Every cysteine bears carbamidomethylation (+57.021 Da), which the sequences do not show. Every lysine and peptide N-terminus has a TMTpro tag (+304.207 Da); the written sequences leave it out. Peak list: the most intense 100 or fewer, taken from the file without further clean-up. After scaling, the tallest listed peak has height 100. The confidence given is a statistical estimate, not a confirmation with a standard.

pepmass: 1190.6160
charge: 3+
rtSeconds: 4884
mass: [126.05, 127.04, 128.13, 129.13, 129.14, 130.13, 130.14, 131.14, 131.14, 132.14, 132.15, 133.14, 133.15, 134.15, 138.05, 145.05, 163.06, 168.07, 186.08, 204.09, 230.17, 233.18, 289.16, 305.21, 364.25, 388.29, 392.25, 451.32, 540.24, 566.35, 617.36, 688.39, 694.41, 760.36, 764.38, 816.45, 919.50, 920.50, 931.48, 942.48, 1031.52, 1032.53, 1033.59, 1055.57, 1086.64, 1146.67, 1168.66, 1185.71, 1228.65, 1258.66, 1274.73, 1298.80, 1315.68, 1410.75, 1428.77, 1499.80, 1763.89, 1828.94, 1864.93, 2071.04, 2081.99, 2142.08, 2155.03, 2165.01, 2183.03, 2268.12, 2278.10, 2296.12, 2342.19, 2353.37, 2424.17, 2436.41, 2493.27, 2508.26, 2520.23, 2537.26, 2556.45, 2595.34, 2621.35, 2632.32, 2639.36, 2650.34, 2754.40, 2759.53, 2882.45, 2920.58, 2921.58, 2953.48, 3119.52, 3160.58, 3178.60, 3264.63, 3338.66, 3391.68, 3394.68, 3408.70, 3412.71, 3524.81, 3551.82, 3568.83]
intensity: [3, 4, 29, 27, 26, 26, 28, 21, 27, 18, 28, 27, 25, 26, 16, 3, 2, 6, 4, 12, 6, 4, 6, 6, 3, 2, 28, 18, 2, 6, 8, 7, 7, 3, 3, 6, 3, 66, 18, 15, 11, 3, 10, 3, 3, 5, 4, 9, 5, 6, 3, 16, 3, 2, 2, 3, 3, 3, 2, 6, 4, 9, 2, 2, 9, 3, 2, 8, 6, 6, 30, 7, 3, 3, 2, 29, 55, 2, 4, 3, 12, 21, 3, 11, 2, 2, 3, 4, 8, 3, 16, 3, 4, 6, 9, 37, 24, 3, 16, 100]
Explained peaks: no assignments
Proposed peptide: no confident match

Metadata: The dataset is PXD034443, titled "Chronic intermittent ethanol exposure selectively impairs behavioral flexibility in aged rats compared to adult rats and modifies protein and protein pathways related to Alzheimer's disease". The origin of the sample is Rattus norvegicus. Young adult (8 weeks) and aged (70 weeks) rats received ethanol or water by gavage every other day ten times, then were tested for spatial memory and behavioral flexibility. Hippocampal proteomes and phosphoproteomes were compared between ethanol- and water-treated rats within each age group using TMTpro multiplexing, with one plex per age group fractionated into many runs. Sample details: material: hippocampus; time: aged (70 weeks old at start); tmt mix: ethanol gavage and water gavage rats; fraction: 22. Proteolysis: trypsin. Run on Q Exactive HF.